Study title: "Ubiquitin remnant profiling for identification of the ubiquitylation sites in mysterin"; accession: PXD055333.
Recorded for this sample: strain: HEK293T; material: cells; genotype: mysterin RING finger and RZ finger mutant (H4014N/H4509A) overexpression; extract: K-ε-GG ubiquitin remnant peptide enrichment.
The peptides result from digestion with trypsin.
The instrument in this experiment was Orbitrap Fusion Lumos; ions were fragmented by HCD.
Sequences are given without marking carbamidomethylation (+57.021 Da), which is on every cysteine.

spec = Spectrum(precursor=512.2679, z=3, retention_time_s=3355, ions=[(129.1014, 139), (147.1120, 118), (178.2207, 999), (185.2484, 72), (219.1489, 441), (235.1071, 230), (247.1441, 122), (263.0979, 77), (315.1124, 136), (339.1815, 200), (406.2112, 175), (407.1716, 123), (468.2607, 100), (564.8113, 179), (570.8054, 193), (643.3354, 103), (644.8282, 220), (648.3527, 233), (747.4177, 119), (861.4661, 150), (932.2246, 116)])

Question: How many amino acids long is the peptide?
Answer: 12 residues.

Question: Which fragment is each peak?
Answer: {"147.1120": "y_1+", "406.2112": "y_3+", "648.3527": "y_4+", "747.4177": "y_5+", "861.4661": "y_6+", "564.8113": "y_9++", "644.8282": "y_10++", "247.1441": "b_2+", "407.1716": "b_3+", "129.1014": "y_1-H2O+", "219.1489": "a_2+", "315.1124": "int(CPG)"}

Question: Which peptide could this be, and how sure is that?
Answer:
1. FVCPGINVK[GG]CVK, 0.99

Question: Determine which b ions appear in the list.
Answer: b2 and b3.

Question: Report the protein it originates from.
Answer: Glucocorticoid modulatory element-binding protein 1 (GMEB1, Q9Y692), residues 111 to 122.

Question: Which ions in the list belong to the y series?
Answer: y1, y3, y4, y5, y6, y9 and y10.

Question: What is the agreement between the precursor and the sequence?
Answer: The theoretical value, m/z 512.2671, yields a relative error of +1.5 ppm.